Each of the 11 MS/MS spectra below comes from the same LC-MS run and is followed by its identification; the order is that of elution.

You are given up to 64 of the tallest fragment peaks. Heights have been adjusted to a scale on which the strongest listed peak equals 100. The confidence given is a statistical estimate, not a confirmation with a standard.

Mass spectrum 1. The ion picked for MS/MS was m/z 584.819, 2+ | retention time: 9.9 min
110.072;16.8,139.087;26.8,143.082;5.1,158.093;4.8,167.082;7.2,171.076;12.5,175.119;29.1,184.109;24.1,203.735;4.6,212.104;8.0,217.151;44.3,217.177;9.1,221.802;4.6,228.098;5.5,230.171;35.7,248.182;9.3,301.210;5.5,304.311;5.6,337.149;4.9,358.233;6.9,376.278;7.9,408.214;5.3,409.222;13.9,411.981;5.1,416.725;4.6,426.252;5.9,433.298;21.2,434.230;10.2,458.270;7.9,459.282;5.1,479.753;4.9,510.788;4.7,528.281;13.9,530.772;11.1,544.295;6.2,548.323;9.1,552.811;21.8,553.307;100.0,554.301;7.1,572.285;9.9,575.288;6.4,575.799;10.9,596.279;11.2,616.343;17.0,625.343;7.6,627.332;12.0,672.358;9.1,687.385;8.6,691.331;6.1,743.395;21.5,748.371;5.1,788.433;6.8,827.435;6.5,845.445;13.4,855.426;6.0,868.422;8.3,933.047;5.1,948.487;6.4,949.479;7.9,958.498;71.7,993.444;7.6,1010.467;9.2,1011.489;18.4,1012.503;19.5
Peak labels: {"175.119": "y1 +R", "426.252": "y4 +PPG", "554.301": "y6 +GA", "625.343": "y7 +A", "868.422": "y10 +GGE", "301.210": "b1 +(tmt)-A", "358.233": "b2 +G", "544.295": "b4 +GE", "672.358": "b6 +AG", "743.395": "b7 +A", "158.093": "y1-NH3", "409.222": "y4-NH3", "230.171": "cleaved tag"}
Candidate: (tmt)-AGGEAGAPPGR [90%]
Matched intensity: 19%; Bonds covered: 7 of 10; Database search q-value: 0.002; Protein's organism: Rattus norvegicus

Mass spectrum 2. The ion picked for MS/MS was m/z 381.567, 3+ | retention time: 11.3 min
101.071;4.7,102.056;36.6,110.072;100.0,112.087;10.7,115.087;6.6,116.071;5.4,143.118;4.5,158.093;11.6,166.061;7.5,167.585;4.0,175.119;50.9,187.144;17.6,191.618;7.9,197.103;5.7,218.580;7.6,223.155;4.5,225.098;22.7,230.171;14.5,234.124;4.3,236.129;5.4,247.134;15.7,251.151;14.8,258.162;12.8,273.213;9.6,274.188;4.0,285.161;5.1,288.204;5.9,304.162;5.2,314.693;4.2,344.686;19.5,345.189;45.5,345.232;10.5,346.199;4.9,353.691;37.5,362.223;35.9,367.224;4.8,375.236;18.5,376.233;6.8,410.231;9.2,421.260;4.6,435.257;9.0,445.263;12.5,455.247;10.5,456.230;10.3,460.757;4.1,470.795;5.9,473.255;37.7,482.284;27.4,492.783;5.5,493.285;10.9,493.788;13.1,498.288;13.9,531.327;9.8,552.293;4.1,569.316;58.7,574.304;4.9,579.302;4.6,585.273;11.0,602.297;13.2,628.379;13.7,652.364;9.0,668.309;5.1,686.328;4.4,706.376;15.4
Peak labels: {"175.119": "y1 +R", "274.188": "y2 +V", "375.236": "y3 +T", "531.327": "y5 +GV", "628.379": "y6 +P", "314.693": "y6 2+", "258.162": "b2 2+ +(tmt)-ER", "435.257": "b6 2+", "158.093": "y1-NH3", "498.288": "b2-NH3", "652.364": "b4-NH3", "102.056": "imm(E)", "112.087": "imm(R-NH3)", "230.171": "cleaved tag"}
Candidate: (tmt)-ERPGVTVR [99%]
Matched intensity: 24%; Bonds covered: 5 of 7; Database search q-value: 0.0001; Protein's organism: Rattus norvegicus
Probably mixed in: (tmt)-DQETLHSHGIR, 4+, precursor 381.21. Ions: y2 288.204, b2 473.255, y4 482.284, y5 569.316, b3 602.297, y6 706.376

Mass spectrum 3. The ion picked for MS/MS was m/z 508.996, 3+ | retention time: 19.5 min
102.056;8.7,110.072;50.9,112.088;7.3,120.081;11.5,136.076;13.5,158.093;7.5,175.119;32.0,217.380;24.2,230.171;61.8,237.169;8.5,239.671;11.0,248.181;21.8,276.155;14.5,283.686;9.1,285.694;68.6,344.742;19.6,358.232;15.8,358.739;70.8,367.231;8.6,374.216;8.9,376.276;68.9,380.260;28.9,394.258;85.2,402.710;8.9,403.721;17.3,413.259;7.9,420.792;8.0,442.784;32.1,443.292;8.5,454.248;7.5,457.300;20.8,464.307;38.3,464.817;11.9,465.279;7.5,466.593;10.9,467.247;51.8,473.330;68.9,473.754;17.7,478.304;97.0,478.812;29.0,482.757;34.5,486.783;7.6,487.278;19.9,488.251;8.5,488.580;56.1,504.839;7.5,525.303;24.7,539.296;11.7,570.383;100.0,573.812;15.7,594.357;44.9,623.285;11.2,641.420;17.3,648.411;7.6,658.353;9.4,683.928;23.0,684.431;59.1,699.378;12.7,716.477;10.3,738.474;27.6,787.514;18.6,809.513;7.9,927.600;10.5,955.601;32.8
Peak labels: {"376.276": "y1 +K(tmt)", "473.330": "y2 +P", "237.169": "y2 2+", "570.383": "y3 +P", "285.694": "y3 2+", "641.420": "y4 +A", "738.474": "y5 +P", "809.513": "y6 +A", "716.477": "b2 +(tmt)-K(tmt)E", "358.739": "b2 2+", "787.514": "b3 +A", "394.258": "b3 2+", "442.784": "b4 2+ +P", "955.601": "b5 +A", "478.304": "b5 2+", "927.600": "a5", "102.056": "imm(E)", "230.171": "cleaved tag"}
Candidate: (tmt)-K(tmt)EAPAPPK(tmt) [99%]
Matched intensity: 47%; Bonds covered: 6 of 7; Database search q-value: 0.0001

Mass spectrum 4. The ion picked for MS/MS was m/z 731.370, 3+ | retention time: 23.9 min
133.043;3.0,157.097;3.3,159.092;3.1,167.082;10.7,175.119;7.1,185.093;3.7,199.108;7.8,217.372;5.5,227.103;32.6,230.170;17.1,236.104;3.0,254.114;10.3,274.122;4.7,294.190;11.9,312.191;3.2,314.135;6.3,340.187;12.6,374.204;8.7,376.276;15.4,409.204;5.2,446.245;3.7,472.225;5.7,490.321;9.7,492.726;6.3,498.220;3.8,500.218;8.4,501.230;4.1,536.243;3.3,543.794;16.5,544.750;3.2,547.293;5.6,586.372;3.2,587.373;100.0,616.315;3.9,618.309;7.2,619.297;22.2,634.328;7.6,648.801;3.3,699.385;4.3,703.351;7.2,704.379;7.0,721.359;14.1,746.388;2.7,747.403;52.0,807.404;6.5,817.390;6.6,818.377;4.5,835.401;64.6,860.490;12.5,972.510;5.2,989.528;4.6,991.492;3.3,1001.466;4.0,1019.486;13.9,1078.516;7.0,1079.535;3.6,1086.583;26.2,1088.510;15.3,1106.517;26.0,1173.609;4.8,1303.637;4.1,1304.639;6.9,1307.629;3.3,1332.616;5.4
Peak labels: {"376.276": "y1 +K(tmt)", "490.321": "y2 +N", "587.373": "y3 +P", "294.190": "y3 2+", "747.403": "y4 +C(cam)", "374.204": "y4 2+", "860.490": "y5 +I", "989.528": "y6 +E", "1086.583": "y7 +P", "543.794": "y7 2+", "1173.609": "y8 +S", "446.245": "b2 +(tmt)-SE", "547.293": "b3 +T", "634.328": "b4 +S", "721.359": "b5 +S", "835.401": "b6 +N", "1019.486": "b8 +PS", "1106.517": "b9 +S", "1332.616": "b11 +PE", "972.510": "y6-NH3", "616.315": "b4-H2O", "703.351": "b5-H2O", "817.390": "b6-H2O", "818.377": "b6-NH3", "1001.466": "b8-H2O", "1088.510": "b9-H2O", "807.404": "a6", "991.492": "a8", "1078.516": "a9", "157.097": "int PS-CO", "167.082": "int PS-H2O", "185.093": "int PS", "199.108": "int PE-CO", "227.103": "int PE", "274.122": "int IC(cam)", "314.135": "int SPE", "340.187": "int PEI", "498.220": "int PSSPE", "500.218": "int PEIC(cam)", "133.043": "imm(C(cam))", "230.170": "cleaved tag"}
Candidate: (tmt)-SETSSNPSSPEIC(cam)PNK(tmt) [99%]
Matched intensity: 82%; Bonds covered: 13 of 15; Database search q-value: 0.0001

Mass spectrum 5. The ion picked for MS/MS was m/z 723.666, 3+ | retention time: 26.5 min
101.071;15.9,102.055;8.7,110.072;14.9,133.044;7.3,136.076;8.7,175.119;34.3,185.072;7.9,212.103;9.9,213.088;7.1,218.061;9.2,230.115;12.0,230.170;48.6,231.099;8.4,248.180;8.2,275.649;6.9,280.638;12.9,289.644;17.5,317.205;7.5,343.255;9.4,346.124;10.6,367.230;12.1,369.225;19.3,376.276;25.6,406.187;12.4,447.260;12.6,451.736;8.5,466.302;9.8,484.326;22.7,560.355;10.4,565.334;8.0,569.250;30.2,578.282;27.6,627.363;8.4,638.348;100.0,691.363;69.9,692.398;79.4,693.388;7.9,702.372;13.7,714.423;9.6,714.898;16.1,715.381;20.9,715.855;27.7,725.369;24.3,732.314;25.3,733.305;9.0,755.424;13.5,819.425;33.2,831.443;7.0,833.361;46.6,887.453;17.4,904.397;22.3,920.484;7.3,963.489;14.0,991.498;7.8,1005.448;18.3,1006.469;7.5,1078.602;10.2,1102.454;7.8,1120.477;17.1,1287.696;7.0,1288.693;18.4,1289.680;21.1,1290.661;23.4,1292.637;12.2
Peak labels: {"175.119": "y1 +R", "406.187": "y3 +C(cam)A", "569.250": "y4 +Y", "732.314": "y5 +Y", "833.361": "y6 +T", "904.397": "y7 +A", "1005.448": "y8 +T", "1120.477": "y9 +D", "578.282": "b3 +(tmt)-M(ox)NS", "691.363": "b4 +L", "819.425": "b5 +Q", "1102.454": "y9-H2O", "627.363": "b4-CH4SO", "755.424": "b5-CH4SO", "346.124": "int TED", "101.071": "imm(Q)", "102.055": "imm(E)", "133.044": "imm(C(cam))", "136.076": "imm(Y)", "230.170": "cleaved tag"}
Candidate: (tmt)-M(ox)NSLQTEDTATYYC(cam)AR [99%]
Matched intensity: 39%; Bonds covered: 11 of 15; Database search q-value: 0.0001

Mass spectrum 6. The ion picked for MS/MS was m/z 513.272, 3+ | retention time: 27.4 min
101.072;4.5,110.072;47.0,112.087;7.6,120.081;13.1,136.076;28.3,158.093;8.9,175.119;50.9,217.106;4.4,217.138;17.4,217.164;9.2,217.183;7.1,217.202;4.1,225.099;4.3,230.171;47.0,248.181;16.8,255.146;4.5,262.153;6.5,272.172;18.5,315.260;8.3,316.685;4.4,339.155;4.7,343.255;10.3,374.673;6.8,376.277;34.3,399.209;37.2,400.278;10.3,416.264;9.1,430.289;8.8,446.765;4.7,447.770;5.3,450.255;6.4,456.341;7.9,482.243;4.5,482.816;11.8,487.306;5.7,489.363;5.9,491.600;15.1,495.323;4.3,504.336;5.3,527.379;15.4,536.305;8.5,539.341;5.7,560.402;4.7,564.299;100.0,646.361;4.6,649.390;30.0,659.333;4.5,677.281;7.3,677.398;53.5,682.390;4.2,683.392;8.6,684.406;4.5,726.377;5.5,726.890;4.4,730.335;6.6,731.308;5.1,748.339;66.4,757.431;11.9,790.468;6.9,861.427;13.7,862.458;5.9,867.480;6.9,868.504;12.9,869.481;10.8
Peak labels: {"175.119": "y1 +R", "262.153": "y2 +S", "399.209": "y3 +H", "339.155": "y5 2+ +YD", "748.339": "y6 +A", "374.673": "y6 2+", "861.427": "y7 +I", "450.255": "b2 +(tmt)-YG", "564.299": "b3 +N", "790.468": "b5 +II", "158.093": "y1-NH3", "730.335": "y6-H2O", "731.308": "y6-NH3", "536.305": "a3", "225.099": "int HS", "110.072": "imm(H)", "112.087": "imm(R-NH3)", "136.076": "imm(Y)", "230.171": "cleaved tag"}
Candidate: (tmt)-YGNIIAYDHSR [99%]
Matched intensity: 50%; Bonds covered: 8 of 10; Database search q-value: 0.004

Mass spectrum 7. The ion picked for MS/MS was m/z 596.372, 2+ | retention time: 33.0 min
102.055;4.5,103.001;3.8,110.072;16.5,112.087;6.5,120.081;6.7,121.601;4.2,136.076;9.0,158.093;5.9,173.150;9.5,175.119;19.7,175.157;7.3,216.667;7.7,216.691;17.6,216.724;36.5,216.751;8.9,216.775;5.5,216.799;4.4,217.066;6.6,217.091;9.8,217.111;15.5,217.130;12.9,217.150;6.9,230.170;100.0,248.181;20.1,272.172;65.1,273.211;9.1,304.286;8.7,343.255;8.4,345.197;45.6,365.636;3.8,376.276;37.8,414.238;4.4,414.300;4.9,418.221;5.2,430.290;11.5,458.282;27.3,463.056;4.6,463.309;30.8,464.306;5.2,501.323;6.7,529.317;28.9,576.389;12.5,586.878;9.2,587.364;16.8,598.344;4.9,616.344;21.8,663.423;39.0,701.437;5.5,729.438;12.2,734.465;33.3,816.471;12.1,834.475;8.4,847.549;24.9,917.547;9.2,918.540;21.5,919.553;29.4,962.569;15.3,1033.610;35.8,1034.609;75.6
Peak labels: {"376.276": "y1 +K(tmt)", "463.309": "y2 +S", "576.389": "y3 +L", "663.423": "y4 +S", "734.465": "y5 +A", "847.549": "y6 +L", "345.197": "b1 +(tmt)-D", "458.282": "b2 +L", "529.317": "b3 +A", "616.344": "b4 +S", "729.438": "b5 +L", "816.471": "b6 +S", "598.344": "b4-H2O", "430.290": "a2", "501.323": "a3", "701.437": "a5", "587.364": "p-H2O 2+", "230.170": "cleaved tag"}
Candidate: (tmt)-DLASLSK(tmt) [99%]
Matched intensity: 45%; Bonds covered: 6 of 6; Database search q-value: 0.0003; Protein's organism: Rattus norvegicus

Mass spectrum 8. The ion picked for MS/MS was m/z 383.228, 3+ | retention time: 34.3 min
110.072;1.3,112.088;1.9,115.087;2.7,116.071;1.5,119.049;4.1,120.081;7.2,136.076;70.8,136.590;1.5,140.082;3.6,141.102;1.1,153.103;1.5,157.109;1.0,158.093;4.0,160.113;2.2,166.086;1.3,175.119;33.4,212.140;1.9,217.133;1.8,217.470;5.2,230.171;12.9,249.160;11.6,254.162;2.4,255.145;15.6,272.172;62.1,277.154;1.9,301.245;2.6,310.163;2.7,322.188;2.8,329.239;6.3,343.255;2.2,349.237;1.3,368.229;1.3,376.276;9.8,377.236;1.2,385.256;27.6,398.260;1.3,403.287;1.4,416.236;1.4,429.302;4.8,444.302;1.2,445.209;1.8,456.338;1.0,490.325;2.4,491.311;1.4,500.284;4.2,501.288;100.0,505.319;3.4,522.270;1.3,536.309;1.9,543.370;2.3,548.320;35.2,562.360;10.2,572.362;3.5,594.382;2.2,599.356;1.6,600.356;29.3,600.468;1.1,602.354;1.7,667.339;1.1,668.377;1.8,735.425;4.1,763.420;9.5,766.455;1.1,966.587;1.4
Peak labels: {"175.119": "y1 +R", "272.172": "y2 +P", "136.590": "y2 2+", "385.256": "y3 +I", "548.320": "y4 +Y", "329.239": "b1 +(tmt)-V", "501.288": "b3 +GD", "600.356": "b4 +V", "763.420": "b5 +Y", "157.109": "y1-H2O", "158.093": "y1-NH3", "254.162": "y2-H2O", "255.145": "y2-NH3", "368.229": "y3-NH3", "301.245": "a1", "572.362": "a4", "735.425": "a5", "249.160": "int YI-CO", "277.154": "int YI", "112.088": "imm(R-NH3)", "136.076": "imm(Y)", "230.171": "cleaved tag"}
Candidate: (tmt)-VGDVYIPR [99%]
Matched intensity: 80%; Bonds covered: 6 of 7; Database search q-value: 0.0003; Protein's organism: Rattus norvegicus

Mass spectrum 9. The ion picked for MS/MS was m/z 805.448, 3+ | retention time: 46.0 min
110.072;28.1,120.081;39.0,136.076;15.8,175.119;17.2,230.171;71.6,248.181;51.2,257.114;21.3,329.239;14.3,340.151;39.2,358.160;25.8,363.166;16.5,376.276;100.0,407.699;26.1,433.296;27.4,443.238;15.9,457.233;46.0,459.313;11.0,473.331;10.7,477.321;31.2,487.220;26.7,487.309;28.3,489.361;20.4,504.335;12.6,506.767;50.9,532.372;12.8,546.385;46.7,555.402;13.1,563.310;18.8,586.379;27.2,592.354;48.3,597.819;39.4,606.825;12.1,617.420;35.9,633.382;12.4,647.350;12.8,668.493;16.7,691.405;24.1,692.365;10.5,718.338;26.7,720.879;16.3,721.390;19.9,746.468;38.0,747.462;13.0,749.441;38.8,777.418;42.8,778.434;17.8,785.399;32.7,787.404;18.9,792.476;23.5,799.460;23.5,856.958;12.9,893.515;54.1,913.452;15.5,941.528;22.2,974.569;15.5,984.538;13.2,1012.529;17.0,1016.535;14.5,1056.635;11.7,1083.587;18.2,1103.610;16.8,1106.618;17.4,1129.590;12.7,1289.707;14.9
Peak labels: {"376.276": "y1 +K(tmt)", "489.361": "y2 +L", "546.385": "y3 +G", "617.420": "y4 +A", "746.468": "y5 +E", "974.569": "y7 +EV", "1103.610": "y8 +E", "1289.707": "y10 +SV", "941.528": "y16 2+", "407.699": "b6 2+", "913.452": "b7 +V", "457.233": "b7 2+", "1012.529": "b8 +V", "506.767": "b8 2+", "563.310": "b9 2+ +L", "606.825": "b10 2+ +S", "720.879": "b12 2+ +VE", "785.399": "b13 2+ +E", "597.819": "b10-H2O 2+", "647.350": "b11-H2O 2+", "984.538": "a8", "340.151": "int VEE-H2O", "358.160": "int VEE", "110.072": "imm(H)", "230.171": "cleaved tag"}
Candidate: (tmt)-ESSHSGVVLSVEEVEAGLK(tmt) [99%]
Matched intensity: 47%; Bonds covered: 14 of 18; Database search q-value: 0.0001; Protein's organism: Rattus norvegicus

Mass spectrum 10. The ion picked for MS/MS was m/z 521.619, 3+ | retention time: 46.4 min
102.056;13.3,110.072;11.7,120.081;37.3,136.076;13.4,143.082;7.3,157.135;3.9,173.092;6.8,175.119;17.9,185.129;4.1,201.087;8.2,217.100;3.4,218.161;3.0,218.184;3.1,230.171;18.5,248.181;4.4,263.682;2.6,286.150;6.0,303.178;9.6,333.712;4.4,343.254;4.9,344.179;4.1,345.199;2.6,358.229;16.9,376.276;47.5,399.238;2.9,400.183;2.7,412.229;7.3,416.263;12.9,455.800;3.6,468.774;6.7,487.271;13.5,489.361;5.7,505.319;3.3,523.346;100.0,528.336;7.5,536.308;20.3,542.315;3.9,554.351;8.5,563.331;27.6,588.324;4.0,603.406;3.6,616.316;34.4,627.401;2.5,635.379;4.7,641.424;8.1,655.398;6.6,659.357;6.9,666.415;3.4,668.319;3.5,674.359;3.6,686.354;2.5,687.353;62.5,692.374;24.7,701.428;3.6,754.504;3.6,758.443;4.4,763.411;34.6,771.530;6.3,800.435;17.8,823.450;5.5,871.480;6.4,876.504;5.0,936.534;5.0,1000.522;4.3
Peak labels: {"175.119": "y1 +R", "303.178": "y2 +Q", "416.263": "y3 +L", "563.331": "y4 +F", "692.374": "y5 +E", "763.411": "y6 +A", "876.504": "y7 +L", "358.229": "b1 +(tmt)-Q", "487.271": "b2 +E", "616.316": "b3 +E", "687.353": "b4 +A", "800.435": "b5 +L", "871.480": "b6 +A", "1000.522": "b7 +E", "286.150": "y2-NH3", "399.238": "y3-NH3", "674.359": "y5-H2O", "588.324": "a3", "659.357": "a4", "157.135": "int AL-CO", "173.092": "int EA-CO", "185.129": "int AL", "201.087": "int EA", "102.056": "imm(E)", "120.081": "imm(F)", "230.171": "cleaved tag"}
Candidate: (tmt)-QEEALAEFLQR [99%]
Matched intensity: 54%; Bonds covered: 10 of 10; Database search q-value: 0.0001; Protein's organism: Rattus norvegicus

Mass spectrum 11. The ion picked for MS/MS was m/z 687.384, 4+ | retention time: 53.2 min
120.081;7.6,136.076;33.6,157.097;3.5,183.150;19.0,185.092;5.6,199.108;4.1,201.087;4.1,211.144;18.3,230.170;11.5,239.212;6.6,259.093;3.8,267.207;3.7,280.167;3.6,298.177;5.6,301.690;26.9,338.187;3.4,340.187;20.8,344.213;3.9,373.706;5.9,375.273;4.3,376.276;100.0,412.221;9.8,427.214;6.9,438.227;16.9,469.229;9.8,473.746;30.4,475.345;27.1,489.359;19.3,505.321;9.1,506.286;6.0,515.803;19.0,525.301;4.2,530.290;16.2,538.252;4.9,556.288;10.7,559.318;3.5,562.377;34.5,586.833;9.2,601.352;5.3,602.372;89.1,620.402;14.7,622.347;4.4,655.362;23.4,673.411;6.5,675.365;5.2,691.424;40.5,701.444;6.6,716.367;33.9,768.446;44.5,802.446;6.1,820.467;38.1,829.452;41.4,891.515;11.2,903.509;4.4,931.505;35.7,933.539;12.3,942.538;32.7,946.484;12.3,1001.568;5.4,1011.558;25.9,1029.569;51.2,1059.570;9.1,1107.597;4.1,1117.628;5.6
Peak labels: {"376.276": "y1 +K(tmt)", "505.321": "y2 +E", "602.372": "y3 +P", "301.690": "y3 2+", "701.444": "y4 +V", "344.213": "b1 +(tmt)-N", "556.288": "b3 +PD", "655.362": "b4 +V", "768.446": "b5 +L", "931.505": "b6 +Y", "903.509": "a6", "280.167": "int PSL-H2O", "298.177": "int PSL", "412.221": "int PSLN", "525.301": "int PSLNI", "120.081": "imm(F)", "136.076": "imm(Y)", "230.170": "cleaved tag"}
Candidate: (tmt)-NPDVLYPSLNIGSFDLAVPEK(tmt) [90%]
Matched intensity: 39%; Bonds covered: 9 of 20; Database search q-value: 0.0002; Protein's organism: Rattus norvegicus
Probably mixed in: (tmt)-ELEDLLSPLEESVK(tmt), 3+, precursor 687.06. Ions: y2 475.345, y3 562.377, y4 691.424, b4 716.367, y5 820.467, b5 829.452, b6 942.538, b7 1029.569, y8 1117.628

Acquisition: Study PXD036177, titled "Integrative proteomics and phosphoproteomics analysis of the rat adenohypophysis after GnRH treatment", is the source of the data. The analysed material came from Rattus norvegicus. Conditions of this sample: material: adenohypophysis; multiplexed conditions: negative control and GnRH (gonadorelin) treated. Digestion protease: trypsin. The measurements used Q Exactive HF as the mass spectrometer and HCD for fragmentation.